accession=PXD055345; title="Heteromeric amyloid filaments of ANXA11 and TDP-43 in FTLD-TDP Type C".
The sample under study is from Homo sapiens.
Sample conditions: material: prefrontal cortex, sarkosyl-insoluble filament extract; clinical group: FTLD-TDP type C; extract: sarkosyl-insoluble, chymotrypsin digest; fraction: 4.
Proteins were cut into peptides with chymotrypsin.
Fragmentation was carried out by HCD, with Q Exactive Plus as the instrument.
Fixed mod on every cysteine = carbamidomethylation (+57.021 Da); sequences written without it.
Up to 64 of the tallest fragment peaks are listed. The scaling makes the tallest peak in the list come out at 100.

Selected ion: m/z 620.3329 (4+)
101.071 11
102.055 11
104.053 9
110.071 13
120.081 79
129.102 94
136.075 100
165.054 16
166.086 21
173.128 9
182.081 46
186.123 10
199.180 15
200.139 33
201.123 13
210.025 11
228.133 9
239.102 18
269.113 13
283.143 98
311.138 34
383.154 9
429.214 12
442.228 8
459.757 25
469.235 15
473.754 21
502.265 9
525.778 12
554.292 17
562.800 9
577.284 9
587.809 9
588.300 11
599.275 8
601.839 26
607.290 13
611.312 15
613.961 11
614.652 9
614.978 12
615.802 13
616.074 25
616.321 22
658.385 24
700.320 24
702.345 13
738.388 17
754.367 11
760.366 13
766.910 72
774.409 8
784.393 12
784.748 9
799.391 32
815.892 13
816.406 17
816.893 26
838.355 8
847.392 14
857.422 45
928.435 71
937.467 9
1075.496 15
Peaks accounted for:
| m/z | ion |
|---|---|
| 102.055 | Imm-E |
| 104.053 | Imm-M |
| 129.102 | b2²⁺ |
| 200.139 | y3-NH3²⁺ |
| 469.235 | b12³⁺ |
| 473.754 | b8²⁺ |
| 502.265 | b9²⁺ |
| 601.839 | y10²⁺ |
| 616.074 | prec-NH3⁴⁺ |
| 616.321 | prec-NH3⁴⁺+i |
| 658.385 | y11²⁺ |
| 738.388 | y12²⁺ |
| 766.910 | y13²⁺ |
Shortlist:
1. KKKMEDSVGCLETAEEVKRKL | very likely, 90%
Formula: C104H184N30O35S2
Calculated mass: 2477.2982 Da
Error: +1.7 ppm
Intensity explained: 26%
Cleavages seen: 6 of 20
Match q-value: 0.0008
Protein's organism: Homo sapiens